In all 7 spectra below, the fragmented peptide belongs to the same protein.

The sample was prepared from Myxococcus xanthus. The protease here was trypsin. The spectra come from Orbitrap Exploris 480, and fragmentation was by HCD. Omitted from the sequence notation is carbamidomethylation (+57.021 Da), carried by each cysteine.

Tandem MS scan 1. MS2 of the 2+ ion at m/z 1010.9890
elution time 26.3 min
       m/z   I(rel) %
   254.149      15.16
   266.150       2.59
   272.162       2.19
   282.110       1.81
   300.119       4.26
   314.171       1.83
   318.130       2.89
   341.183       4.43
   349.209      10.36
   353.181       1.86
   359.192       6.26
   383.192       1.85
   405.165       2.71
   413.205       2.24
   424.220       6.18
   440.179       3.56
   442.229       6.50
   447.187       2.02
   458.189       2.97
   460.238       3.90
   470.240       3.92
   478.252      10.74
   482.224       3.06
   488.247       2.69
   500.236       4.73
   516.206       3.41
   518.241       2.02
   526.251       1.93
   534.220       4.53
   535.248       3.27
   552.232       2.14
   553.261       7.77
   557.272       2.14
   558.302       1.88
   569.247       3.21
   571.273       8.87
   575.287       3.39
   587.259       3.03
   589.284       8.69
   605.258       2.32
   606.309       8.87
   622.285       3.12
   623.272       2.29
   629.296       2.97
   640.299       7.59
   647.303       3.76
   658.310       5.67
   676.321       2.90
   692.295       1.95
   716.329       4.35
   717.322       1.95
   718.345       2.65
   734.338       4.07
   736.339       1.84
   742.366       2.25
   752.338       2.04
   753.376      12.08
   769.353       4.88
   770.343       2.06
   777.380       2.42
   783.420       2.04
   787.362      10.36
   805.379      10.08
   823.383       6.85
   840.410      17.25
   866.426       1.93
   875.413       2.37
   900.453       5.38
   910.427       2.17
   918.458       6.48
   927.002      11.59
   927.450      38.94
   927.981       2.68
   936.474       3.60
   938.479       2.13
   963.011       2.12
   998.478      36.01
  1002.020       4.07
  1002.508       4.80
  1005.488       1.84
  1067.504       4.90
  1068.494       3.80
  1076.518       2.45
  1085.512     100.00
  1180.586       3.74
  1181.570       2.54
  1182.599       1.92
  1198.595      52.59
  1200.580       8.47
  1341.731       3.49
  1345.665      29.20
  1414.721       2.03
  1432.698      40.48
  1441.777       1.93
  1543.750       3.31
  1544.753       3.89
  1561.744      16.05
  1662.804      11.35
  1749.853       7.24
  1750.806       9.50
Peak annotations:
ion	m/z
b3-H2O	254.149
b3	272.162
internal STE-H2O	300.119
internal STE	318.130
b4-H2O	341.183
y3	349.209
b4	359.192
internal STES	405.165
b5-H2O	442.229
b5	460.238
y4	478.252
b6-H2O	571.273
b6	589.284
y5	606.309
b7-H2O	658.310
b7	676.321
y6	753.376
b8-H2O	805.379
b8	823.383
y7	840.410
y16^2	875.413
y8-NH3	910.427
b9-H2O	918.458
y8	927.450
b9	936.474
y9	998.478
b10-H2O	1005.488
y10-H2O	1067.504
y10-NH3	1068.494
b11-H2O	1076.518
y10	1085.512
y11-H2O	1180.586
b12	1181.570
y11	1198.595
y12	1345.665
y13	1432.698
y14	1561.744
y15	1662.804
Sequence: ASLSTESFISASSFQETTK
Estimated probability: 99%
Not ruled out: none

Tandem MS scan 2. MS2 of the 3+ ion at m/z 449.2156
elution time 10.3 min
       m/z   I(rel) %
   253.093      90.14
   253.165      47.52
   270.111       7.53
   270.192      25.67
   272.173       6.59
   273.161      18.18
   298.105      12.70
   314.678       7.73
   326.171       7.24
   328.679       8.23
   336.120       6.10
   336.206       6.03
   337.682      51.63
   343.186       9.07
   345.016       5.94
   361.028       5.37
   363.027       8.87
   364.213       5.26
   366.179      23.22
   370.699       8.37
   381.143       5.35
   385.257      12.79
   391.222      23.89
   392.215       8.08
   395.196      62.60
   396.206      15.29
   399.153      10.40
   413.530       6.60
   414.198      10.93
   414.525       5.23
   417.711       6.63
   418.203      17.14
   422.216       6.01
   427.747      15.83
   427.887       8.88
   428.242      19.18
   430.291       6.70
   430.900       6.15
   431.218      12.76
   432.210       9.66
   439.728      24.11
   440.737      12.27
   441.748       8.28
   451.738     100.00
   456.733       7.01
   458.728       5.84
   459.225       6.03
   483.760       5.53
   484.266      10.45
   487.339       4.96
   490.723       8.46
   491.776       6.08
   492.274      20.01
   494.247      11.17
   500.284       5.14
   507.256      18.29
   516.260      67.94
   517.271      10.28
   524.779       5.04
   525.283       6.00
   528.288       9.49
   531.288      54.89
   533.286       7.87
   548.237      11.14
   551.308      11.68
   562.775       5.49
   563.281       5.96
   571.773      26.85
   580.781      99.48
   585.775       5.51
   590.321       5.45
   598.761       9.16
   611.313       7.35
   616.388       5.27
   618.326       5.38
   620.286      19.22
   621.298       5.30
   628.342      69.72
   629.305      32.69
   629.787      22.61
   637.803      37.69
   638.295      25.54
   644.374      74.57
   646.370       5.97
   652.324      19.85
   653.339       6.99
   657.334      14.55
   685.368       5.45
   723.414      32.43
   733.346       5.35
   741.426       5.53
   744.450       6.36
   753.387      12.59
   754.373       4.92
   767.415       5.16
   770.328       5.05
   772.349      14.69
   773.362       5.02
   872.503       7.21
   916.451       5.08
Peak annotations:
ion	m/z
y4^2	273.161
b3-NH3	298.105
y5-H2O^2	328.679
y5^2	337.682
y6^2	395.196
y3	430.291
y7^2	451.738
y8-H2O^2	507.256
y8^2	516.260
y4-NH3	528.288
y9-H2O^2	571.773
y9^2	580.781
y10^2	637.803
y5-NH3	657.334
Sequence: ANEEIDEDRVR
Estimated probability: 99%
Not ruled out: none
Probably mixed in: DHLINER, charge 2, m/z 448.73; its peaks: b2 253.093, b3 366.179, y3 418.203, y4 531.288, y5 644.374

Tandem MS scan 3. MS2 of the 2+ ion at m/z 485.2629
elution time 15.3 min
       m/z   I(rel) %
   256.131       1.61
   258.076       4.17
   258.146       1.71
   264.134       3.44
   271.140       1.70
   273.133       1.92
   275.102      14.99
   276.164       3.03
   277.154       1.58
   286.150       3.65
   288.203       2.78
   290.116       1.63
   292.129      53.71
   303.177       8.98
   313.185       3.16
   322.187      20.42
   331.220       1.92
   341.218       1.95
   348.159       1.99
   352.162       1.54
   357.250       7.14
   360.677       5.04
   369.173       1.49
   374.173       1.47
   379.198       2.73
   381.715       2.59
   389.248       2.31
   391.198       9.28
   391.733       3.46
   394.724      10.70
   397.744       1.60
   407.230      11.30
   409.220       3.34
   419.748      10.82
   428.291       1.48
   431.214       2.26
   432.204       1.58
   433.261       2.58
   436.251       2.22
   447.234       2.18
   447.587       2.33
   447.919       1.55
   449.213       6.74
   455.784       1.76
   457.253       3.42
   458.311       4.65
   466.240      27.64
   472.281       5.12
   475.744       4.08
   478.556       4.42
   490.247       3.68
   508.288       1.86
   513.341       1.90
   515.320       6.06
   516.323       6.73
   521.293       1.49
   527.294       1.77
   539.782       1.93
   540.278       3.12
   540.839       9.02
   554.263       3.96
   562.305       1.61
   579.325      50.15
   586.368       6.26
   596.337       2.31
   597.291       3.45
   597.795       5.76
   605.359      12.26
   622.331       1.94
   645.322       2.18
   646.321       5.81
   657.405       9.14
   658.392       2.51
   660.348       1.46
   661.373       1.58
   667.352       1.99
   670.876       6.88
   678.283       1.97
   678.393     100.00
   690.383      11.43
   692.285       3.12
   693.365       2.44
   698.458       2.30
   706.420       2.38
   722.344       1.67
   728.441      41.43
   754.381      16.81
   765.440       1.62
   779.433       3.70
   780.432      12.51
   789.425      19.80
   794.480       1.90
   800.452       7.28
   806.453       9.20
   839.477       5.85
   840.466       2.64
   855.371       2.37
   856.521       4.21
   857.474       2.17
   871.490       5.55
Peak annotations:
ion	m/z
a2	264.134
b2-NH3	275.102
internal IY	277.154
y3-NH3	286.150
b2	292.129
y3	303.177
internal QVI	341.218
b3-NH3	374.173
b3	391.198
y4-NH3	449.213
y4	466.240
y5	579.325
y6-NH3	661.373
y6	678.393
y7-NH3	789.425
y7	806.453
Sequence: YQVIYGAR
Estimated probability: 99%
Not ruled out: none
Probably mixed in: GMTYSAPIK, charge 2, m/z 484.25; its peaks: b3 290.116, y3 357.250, y5 515.320, y7 779.433

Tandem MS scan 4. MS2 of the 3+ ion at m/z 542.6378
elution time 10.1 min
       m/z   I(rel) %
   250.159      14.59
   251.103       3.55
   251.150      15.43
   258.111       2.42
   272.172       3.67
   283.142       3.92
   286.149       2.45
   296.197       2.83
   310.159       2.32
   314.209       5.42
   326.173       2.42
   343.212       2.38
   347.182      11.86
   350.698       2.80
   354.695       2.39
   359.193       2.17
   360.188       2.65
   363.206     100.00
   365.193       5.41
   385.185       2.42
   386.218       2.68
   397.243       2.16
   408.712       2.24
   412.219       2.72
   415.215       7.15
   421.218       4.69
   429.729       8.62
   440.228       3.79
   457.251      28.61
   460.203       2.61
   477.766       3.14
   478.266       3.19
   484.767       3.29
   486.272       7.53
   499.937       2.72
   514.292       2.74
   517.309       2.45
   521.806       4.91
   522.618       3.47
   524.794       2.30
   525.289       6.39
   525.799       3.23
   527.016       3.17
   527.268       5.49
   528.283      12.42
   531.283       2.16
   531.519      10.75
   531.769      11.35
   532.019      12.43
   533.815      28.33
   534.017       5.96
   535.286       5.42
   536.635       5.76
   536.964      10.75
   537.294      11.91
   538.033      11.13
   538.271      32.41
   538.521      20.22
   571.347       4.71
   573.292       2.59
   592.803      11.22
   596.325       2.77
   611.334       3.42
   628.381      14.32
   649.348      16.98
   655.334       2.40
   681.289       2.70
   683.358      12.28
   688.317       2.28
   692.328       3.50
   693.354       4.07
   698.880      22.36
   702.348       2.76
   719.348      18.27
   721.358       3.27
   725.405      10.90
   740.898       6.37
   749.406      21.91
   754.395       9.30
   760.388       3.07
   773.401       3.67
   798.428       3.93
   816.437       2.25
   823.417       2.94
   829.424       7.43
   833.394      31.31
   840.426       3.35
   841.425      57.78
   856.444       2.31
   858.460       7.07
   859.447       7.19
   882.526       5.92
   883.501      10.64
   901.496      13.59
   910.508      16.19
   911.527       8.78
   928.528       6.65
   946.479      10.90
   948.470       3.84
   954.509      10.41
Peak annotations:
ion	m/z
y4^2	250.159
y2	272.172
internal TVI-H2O	296.197
internal TVI	314.209
y6-NH3^2	354.695
y6^2	363.206
internal ESKD	460.203
y8^2	484.767
y13^3	499.937
y9^2	528.283
precursor-H2O^3	536.635
precursor-NH3^3	536.964
precursor-NH3^3+i	537.294
b5	571.347
y10^2	592.803
y11^2	649.348
y12^2	698.880
y6	725.405
y13-NH3^2	740.898
y13^2	749.406
y7	840.426
b8	901.496
Sequence: KTVIESKDPEARPR
Estimated probability: 99%
Not ruled out: none

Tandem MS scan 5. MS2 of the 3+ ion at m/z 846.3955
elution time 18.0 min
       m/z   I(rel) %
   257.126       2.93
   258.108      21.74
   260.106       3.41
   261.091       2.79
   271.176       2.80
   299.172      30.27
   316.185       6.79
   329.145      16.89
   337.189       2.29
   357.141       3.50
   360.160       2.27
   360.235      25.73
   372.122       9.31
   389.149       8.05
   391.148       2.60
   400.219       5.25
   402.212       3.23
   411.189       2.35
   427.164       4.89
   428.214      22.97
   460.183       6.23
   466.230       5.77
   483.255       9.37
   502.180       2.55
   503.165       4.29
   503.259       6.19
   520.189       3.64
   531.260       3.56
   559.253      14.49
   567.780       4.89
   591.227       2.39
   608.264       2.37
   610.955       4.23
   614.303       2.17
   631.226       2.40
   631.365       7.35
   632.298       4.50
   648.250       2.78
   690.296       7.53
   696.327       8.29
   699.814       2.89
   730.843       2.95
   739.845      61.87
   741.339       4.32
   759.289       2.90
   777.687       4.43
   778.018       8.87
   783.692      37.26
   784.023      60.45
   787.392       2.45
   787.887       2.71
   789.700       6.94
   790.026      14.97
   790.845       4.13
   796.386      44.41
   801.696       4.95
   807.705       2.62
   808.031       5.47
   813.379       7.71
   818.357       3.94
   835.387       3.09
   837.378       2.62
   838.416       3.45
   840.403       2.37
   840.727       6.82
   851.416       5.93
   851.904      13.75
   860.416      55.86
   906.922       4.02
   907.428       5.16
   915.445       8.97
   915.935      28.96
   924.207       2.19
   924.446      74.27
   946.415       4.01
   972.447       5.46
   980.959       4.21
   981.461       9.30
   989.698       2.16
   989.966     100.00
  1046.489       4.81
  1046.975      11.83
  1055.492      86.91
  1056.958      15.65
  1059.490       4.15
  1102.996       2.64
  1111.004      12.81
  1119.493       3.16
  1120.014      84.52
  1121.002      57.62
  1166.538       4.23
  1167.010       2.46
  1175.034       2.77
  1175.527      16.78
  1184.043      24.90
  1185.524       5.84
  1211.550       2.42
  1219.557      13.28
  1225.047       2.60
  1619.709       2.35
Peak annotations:
ion	m/z
internal QQ	257.126
internal QE	258.108
internal MQ	260.106
internal EM	261.091
a3	271.176
b3	299.172
y5^2	316.185
internal AQE	329.145
y3	360.235
internal QEM	389.149
internal MMQ	391.148
a4	400.219
y7^2	402.212
b4-NH3	411.189
b4	428.214
internal AQEM	460.183
y9^2	503.259
internal QEMM	520.189
a5	531.260
b5	559.253
y10^2	567.780
y5	631.365
y11^2	632.298
b6	690.296
y12^2	696.327
y13-H2O^2	730.843
y13^2	739.845
y14-H2O^2	787.392
y14-NH3^2	787.887
y20^3	789.700
y14^2	796.386
y21^3	813.379
b7	818.357
precursor-H2O^3	840.403
precursor-NH3^3	840.727
y15-H2O^2	851.416
y15-NH3^2	851.904
y15^2	860.416
y16-H2O^2	915.445
y16-NH3^2	915.935
y16^2	924.446
b8	946.415
y17-H2O^2	980.959
y17-NH3^2	981.461
y17^2	989.966
y18-H2O^2	1046.489
y18-NH3^2	1046.975
y18^2	1055.492
b9	1059.490
y19-H2O^2	1111.004
y19^2	1120.014
y20-H2O^2	1175.034
y20-NH3^2	1175.527
y20^2	1184.043
y21^2	1219.557
Sequence: VAQEMMQQISQEETTGDRDGKR
Estimated probability: 99%
Not ruled out: none

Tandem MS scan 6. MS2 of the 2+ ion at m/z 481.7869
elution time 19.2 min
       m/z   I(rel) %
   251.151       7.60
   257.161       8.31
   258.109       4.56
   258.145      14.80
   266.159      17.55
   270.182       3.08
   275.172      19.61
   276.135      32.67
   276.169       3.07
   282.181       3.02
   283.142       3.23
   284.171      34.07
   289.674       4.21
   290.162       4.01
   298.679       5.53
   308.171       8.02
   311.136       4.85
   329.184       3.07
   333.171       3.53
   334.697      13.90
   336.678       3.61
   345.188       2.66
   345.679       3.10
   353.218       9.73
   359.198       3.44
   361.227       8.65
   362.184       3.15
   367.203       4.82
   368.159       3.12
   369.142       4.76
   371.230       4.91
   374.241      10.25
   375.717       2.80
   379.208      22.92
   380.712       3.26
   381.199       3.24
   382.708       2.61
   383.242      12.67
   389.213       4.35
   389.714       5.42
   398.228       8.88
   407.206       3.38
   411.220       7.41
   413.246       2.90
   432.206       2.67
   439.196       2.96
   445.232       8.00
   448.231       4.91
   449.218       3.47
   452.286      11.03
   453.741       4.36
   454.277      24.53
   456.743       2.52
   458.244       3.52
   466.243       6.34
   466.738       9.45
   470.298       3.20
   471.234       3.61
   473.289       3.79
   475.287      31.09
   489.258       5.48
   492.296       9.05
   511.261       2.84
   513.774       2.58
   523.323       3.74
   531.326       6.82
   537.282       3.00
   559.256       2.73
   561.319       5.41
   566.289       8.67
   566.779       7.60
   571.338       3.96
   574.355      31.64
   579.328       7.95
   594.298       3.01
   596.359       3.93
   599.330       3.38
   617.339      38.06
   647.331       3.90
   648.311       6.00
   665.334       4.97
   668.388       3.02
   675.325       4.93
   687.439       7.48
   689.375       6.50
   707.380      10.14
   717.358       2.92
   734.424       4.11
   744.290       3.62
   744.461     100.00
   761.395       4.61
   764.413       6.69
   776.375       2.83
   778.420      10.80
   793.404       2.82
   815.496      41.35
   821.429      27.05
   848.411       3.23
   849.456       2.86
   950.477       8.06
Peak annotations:
ion	m/z
y2-H2O	257.161
y2-NH3	258.145
internal GLV	270.182
y2	275.172
b3	276.135
internal TVQ	329.184
internal GLVT	371.230
y3	374.241
b4	389.213
y4	475.287
y5	574.355
y6	687.439
y7	744.461
y8	815.496
Sequence: FAGLVTVQK
Estimated probability: 99%
Not ruled out: none
Probably mixed in: LQHLSQAQAEGFYAVHK, charge 4, m/z 482.50; its peaks: y2 284.171, b3 379.208, y3 383.242, y4 454.277, b4 492.296, b5 579.328, y5 617.339, b6 707.380, y6 764.413, b7 778.420, y7 821.429, y8 950.477

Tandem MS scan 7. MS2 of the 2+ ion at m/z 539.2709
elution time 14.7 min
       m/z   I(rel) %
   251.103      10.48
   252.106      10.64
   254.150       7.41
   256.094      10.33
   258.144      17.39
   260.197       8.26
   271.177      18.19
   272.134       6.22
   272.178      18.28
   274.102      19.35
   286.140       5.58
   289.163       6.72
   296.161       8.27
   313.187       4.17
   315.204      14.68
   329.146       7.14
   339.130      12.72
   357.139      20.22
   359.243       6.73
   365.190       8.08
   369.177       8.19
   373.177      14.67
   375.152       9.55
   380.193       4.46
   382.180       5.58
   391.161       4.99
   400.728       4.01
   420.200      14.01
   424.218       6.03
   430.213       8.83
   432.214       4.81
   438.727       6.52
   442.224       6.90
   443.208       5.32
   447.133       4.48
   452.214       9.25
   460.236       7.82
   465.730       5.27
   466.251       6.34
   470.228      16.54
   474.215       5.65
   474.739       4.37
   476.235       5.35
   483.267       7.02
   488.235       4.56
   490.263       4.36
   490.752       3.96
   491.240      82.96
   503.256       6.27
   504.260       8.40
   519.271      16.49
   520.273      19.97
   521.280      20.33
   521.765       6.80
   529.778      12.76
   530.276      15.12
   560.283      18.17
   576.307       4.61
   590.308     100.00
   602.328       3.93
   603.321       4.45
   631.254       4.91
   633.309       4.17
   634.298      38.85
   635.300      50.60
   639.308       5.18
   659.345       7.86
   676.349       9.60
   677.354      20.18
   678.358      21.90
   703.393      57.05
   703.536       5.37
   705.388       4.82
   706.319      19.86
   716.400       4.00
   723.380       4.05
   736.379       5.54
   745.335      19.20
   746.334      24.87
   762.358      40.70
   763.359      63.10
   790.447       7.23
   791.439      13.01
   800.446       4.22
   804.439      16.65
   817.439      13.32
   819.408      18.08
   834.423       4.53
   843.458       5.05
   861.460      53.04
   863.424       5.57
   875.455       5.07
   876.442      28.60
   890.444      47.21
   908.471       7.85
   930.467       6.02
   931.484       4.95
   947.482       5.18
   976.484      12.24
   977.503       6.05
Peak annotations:
ion	m/z
b3-H2O	256.094
y2-NH3	272.134
b3	274.102
y2	289.163
b4-H2O	357.139
b4	375.152
y3	420.200
b5-H2O	470.228
y4-NH3	474.215
b5	488.235
y4	491.240
y5	590.308
y6	703.393
y7	804.439
y8-H2O	843.458
y8	861.460
y9	976.484
Sequence: TDGTLVAMNR
Estimated probability: 99%
Not ruled out: none

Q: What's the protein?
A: DNA-directed RNA polymerase subunit beta' (rpoC, Q1D7U2).

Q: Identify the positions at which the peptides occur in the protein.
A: VAQEMMQQISQEETTGDRDGKR (681-702), ANEEIDEDRVR (851-861), FAGLVTVQK (951-959), TDGTLVAMNR (960-969), YQVIYGAR (986-993), KTVIESKDPEARPR (1050-1063), ASLSTESFISASSFQETTK (1303-1321).

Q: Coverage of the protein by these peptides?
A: Coverage 7% (93/1403 residues).